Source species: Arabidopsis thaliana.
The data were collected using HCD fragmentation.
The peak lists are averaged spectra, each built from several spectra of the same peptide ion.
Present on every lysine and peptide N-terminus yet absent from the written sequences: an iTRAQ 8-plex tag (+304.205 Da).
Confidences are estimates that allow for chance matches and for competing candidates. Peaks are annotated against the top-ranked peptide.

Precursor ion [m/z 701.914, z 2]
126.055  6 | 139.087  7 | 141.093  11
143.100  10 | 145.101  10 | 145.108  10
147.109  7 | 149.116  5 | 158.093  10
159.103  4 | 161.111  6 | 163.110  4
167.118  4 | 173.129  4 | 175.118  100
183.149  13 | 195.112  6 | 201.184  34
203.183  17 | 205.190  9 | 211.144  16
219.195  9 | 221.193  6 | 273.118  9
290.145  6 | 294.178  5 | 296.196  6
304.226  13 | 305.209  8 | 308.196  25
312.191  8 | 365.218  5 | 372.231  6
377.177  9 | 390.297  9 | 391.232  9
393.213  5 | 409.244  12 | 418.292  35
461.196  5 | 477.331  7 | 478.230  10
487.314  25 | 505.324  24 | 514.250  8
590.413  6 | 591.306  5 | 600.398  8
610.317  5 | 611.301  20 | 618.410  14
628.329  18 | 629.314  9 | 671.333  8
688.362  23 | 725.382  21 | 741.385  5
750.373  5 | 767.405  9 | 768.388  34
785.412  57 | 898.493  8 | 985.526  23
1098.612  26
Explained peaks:
175.118  y1
290.145  y2
377.177  y3
478.230  y4
591.306  y5
688.362  y6
785.412  y7
393.213  y7++
898.493  y8
985.526  y9
418.292  b1
505.324  b2
618.410  b3
158.093  y1-NH3
273.118  y2-NH3
461.196  y4-NH3
671.333  y6-NH3
767.405  y7-H2O
768.388  y7-NH3
487.314  b2-H2O
600.398  b3-H2O
390.297  a1
477.331  a2
590.413  a3
167.118  internal PP-CO
183.149  internal LP-CO
195.112  internal PP
211.144  internal LP
294.178  internal PLT-H2O
308.196  internal LPP
312.191  internal PLT
409.244  internal PPLT
514.250  internal PLTSD
611.301  internal PPLTSD
305.209  tag ion
Putative peptide: LSLPPLTSDR
Confidence: 0.99
Mods: only the fixed ones
Chemical formula: C55[13C]7H107N16[15N]O19
Intensity explained: 66%
Protein match: Ribosome-recycling factor, chloroplastic (RRF, Q9M1X0)
Protein positions: 190-199
Species: Arabidopsis thaliana
Order taken from the database: none